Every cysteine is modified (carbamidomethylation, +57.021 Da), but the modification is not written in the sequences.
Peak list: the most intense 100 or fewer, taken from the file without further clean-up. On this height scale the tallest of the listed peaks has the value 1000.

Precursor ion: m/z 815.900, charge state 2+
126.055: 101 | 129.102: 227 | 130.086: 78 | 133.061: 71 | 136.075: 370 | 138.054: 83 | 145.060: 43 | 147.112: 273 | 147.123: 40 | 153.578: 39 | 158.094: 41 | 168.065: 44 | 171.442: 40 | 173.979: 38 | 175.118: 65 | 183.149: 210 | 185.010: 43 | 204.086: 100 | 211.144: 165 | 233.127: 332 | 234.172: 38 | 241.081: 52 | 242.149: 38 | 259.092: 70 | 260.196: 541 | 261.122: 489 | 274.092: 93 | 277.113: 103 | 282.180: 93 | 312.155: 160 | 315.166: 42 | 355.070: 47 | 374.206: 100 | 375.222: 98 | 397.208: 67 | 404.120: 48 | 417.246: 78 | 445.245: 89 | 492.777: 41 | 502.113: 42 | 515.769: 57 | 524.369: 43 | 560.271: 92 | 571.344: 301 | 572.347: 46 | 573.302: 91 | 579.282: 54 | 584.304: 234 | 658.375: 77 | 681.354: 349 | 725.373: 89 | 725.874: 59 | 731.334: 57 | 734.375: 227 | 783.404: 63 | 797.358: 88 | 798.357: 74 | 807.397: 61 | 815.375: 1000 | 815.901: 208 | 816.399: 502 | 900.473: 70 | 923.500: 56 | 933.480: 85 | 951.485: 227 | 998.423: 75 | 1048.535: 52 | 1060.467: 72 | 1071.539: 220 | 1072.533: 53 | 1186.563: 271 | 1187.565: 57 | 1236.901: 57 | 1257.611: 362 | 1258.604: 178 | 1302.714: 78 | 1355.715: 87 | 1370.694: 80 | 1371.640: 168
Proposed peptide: YPIAN(+0.98)GNNQSPVDIK (confidence 0.90)
Mods: deamidation on N5
Elemental formula: C71H111N19O25
Explained intensity: 55%
Bond coverage: 11 of 14
Order taken from the database: G6-N7, N8-Q9, P11-V12
Fragment annotation: 147.112 y1 +K, 260.196 y2 +I, 375.222 y3 +D, 571.344 y5 +PV, 658.375 y6 +S, 900.473 y8 +NQ, 1071.539 y10 +GN, 1186.563 y11 +N(+0.98), 1257.611 y12 +A, 1370.694 y13 +I, 734.375 y14^2 +P, 261.122 b2 +YP, 374.206 b3 +I, 445.245 b4 +A, 560.271 b5 +N(+0.98), 731.334 b7 +GN, 1060.467 b10 +NQS, 129.102 y1-H2O, 130.086 y1-NH3, 725.373 y14-H2O^2, 233.127 a2, 417.246 a4, 807.397 precursor-NH3^2, 815.901 precursor^2, 183.149 internal PI-CO, 211.144 internal PI, 282.180 internal PIA, 312.155 internal PVD, 397.208 internal PIAN(+0.98), 136.075 imm Y, 572.347 y5 13C, 725.874 y14-H2O^2 13C, 1072.533 y10 13C, 1187.565 y11 13C, 1258.604 y12 13C

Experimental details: Source species: Homo sapiens. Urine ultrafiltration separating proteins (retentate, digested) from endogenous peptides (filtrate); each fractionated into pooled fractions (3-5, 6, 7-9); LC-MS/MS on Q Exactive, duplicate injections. Conditions of this sample: material: urine; clinical group: healthy; extract: protein fraction (ultrafiltration retentate, digested); fraction: fraction 3-5; method: LC-MS/MS, Q Exactive. Fragmentation type: HCD.